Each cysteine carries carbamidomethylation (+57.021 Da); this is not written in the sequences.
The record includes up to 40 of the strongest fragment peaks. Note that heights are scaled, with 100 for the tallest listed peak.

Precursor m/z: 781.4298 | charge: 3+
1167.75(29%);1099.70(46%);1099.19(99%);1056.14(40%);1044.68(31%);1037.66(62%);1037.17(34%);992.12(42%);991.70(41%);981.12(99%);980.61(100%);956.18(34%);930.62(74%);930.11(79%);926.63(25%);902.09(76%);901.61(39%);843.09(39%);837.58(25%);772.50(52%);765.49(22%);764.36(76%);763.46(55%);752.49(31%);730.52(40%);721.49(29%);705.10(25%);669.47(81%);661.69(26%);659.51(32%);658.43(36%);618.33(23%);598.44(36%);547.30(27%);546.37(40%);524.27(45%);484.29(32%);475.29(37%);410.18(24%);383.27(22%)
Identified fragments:
| m/z | ion |
|---|---|
| 980.61 | y20++ |
| 669.47 | b7 |
| 930.11 | y19++ |
| 730.52 | y7 |
| 546.37 | y5 |
| 901.61 | y18++ |
| 475.29 | y4 |
| 598.44 | b6 |
| 1037.17 | y21++ |
| 484.29 | b4 |
| 659.51 | y6 |
| 752.49 | y14++ |
| 1044.68 | y10 |
| 1167.75 | b12 |
| 837.58 | y16++ |
| 926.63 | b10 |
| 383.27 | b3 |
Peptide call: (carb)-LIITGGALGSQLMDAQALAQLSK 90%
Modifications: carbamylation on the N-terminus
Chemical formula: C101H176N28O33S
Intensity explained: 39%
Backbone bonds with an ion: 14 of 22
Protein match: Large ribosomal subunit protein uL10 (rplJ, A0A1E7YQY2)
Location: 105-127
Organism: Acidithiobacillus caldus

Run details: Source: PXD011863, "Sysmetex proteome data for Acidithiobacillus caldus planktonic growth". This one is from Acidithiobacillus caldus. Sample details: material: planktonic cells. Proteolysis: trypsin. The experiment used LTQ Orbitrap Elite as its mass spectrometer. Fragment m/z values are accurate only to about 0.5.